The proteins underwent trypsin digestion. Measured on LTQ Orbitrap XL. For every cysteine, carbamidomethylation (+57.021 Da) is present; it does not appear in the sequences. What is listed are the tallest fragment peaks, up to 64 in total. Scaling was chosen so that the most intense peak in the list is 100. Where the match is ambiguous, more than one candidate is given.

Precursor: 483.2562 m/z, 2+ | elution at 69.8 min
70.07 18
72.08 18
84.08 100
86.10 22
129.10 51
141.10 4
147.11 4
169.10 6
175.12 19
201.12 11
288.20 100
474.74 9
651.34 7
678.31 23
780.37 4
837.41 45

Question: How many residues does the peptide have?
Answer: The peptide has 8 residues.

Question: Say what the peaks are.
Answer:
84.08 → immonium K-NH3
86.10 → immonium L/I
169.10 → b2-NH3
175.12 → y1
288.20 → y2
474.74 → parent-NH3 2+
651.34 → y5
678.31 → b6
837.41 → y7

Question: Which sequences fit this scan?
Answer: KGETFDLR [firm]